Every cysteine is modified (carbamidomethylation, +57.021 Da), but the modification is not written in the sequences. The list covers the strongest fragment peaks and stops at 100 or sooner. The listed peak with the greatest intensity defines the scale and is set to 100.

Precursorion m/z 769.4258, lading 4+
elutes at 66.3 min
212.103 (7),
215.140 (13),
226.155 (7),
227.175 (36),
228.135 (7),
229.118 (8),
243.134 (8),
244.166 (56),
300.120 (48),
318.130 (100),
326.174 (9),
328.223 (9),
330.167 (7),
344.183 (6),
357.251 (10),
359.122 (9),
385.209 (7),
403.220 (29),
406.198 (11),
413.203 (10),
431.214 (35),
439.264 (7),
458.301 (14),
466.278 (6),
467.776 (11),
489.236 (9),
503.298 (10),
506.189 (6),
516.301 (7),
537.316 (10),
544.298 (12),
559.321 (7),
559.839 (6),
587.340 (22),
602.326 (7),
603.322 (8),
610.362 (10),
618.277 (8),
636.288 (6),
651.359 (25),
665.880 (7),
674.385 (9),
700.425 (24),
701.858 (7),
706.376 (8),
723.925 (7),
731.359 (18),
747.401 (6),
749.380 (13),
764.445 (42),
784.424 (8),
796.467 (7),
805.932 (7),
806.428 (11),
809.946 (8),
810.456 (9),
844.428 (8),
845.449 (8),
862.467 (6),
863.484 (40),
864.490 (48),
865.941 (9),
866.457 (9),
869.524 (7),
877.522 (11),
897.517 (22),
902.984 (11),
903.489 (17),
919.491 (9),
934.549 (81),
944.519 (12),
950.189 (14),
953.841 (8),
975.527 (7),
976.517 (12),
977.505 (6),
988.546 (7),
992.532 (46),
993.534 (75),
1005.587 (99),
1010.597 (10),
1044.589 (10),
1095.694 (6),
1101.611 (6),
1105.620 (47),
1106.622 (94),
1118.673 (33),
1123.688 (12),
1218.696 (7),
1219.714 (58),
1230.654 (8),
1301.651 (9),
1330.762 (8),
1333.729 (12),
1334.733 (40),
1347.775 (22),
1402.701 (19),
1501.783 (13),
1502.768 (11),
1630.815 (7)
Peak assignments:
466.278	y(3)
537.316	y(4)
651.359	y(5)
764.445	y(6)
877.522	y(7)
439.264	y(7)²⁺
934.549	y(8)
467.776	y(8)²⁺
1005.587	y(9)
503.298	y(9)²⁺
1118.673	y(10)
559.839	y(10)²⁺
1219.714	y(11)
610.362	y(11)²⁺
1347.775	y(12)
674.385	y(12)²⁺
723.925	y(13)²⁺
809.946	y(15)²⁺
902.984	y(17)²⁺
602.326	y(17)³⁺
976.517	y(18)²⁺
950.189	y(27)³⁺
227.175	b(2)
328.223	b(3)
516.301	b(5)
1010.597	b(10)
1123.688	b(11)
988.546	y(9)-NH3
1330.762	y(12)-NH3
665.880	y(12)-NH3²⁺
805.932	b(16)-H2O²⁺
806.428	b(16)-NH3²⁺
919.491	b(18)-H2O²⁺
1095.694	a(11)
359.122	int GEGD
403.220	int LTTS
903.489	y(17)²⁺+i
Likeliest peptide: LLTTSIRPAGIFGEGDVQTLAGILNAYKR 0.90
PTMs: none
Formula: C138H228N38O41
Calculated monoisotopic mass: 3073.6924 Da
Bonds covered: 18 of 28
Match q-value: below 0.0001
From protein: Sterol-4-alpha-carboxylate 3-dehydrogenase ERG26, decarboxylating (FUG_LOCUS257675, A0A4U9EP75)
Protein positions: 221-249
Neutral mass: 3073.674 Da
Probably co-isolated: TTDILEYIETLPK (2+), giving y(2) 244.166, b(3) 318.130, y(3) 357.251, b(4) 431.214, y(4) 458.301, b(5) 544.298, y(5) 587.340, y(6) 700.425, y(7) 863.484, y(8) 992.532, y(9) 1105.620, y(10) 1218.696, y(11) 1333.729

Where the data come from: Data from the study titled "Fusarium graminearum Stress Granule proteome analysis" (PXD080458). Sample organism: Fusarium graminearum. Sample details: extract: stress granule-enriched fraction. Proteins were proteolysed with trypsin. MS instrument: Q Exactive.